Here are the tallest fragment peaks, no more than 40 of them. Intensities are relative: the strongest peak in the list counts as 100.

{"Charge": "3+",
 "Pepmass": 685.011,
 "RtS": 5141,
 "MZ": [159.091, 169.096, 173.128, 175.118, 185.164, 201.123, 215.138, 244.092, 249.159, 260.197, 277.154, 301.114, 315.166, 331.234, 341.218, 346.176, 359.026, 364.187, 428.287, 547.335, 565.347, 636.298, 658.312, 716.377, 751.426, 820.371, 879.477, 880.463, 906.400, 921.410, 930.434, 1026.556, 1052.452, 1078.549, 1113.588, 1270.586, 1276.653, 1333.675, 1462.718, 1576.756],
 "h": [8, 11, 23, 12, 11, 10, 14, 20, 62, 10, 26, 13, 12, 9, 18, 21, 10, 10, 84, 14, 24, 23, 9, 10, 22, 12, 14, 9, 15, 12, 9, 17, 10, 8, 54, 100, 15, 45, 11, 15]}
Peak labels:
- 260.197: y2 +IK
- 331.234: y3 +A
- 428.287: y4 +P
- 565.347: y5 +H
- 751.426: y6 +W
- 879.477: y7 +Q
- 1026.556: y8 +F
- 1113.588: y9 +S
- 1276.653: y10 +Y
- 1333.675: y11 +G
- 1462.718: y12 +E
- 1576.756: y13 +N
- 277.154: b2 +IY
- 364.187: b3 +S
- 346.176: b3-H2O
- 249.159: a2
- 169.096: internal-PA
- 173.128: internal-SI-CO
- 201.123: internal-SI
- 244.092: internal-NE
- 301.114: internal-NEG
- 315.166: internal-SIN
- 159.091: immonium W
What it could be:
- IYSINEGYSFQWHPAIK, probability 99%
Formula: C98H137N23O26 | Monoisotopic mass: 2052.0105 Da | Bonds covered: 14 of 16 | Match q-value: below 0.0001 | Observed mass: 2052.011 Da | Order not shown by the fragments: I1-Y2, I16-K17

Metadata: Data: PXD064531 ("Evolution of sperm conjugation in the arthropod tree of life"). Conditions of this sample: organism: Cuerna striata; material: spermatostyles (pooled from several males); extract: SDS-PAGE gel slice, in-gel tryptic digest; fraction: gel slice 4. The enzyme used for digestion was trypsin. MS instrument: Orbitrap Fusion Lumos.